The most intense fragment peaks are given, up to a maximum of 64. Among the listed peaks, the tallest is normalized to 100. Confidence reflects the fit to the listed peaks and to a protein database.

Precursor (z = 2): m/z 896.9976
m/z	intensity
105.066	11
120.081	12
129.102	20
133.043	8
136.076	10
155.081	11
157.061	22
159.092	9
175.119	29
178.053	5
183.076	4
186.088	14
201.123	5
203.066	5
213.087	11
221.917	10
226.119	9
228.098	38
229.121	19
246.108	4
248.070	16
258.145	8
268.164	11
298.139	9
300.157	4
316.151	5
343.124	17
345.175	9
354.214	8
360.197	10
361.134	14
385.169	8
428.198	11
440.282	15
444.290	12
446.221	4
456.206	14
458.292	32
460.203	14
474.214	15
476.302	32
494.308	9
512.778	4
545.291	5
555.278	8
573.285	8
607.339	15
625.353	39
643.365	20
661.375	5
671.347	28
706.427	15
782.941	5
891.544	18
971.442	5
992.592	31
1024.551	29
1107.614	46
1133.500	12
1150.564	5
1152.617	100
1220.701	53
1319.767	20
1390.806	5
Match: LDSSAVLDTGKYVGLVR (0.99)
Calculated monoisotopic mass: 1791.9731 Da
Share of listed intensity explained: 41%
Bonds covered: 11 of 16
Protein: Leucine-rich PPR motif-containing protein, mitochondrial (LRPPRC, P42704)
Measured neutral mass: 1791.981 Da
Peak assignments:
* 136.076 = imm Y
* 175.119 = y1
* 201.123 = a2
* 228.098 = SSA-H2O internal
* 229.121 = b2
* 246.108 = SSA internal
* 258.145 = SAV internal
* 298.139 = b3-H2O
* 316.151 = b3
* 345.175 = SSAV internal
* 361.134 = DSSA internal
* 385.169 = b4-H2O
* 444.290 = y4
* 456.206 = b5-H2O
* 474.214 = b5
* 545.291 = a6
* 555.278 = b6-H2O
* 573.285 = b6
* 706.427 = y6
* 782.941 = y15++
* 891.544 = y8
* 992.592 = y9
* 1107.614 = y10
* 1220.701 = y11
* 1319.767 = y12
* 1390.806 = y13

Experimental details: The sample is from Homo sapiens. Sample conditions: material: colon tissue; method: LC-MS/MS, Q Exactive HF. The protease here was trypsin. The fragments were produced by HCD.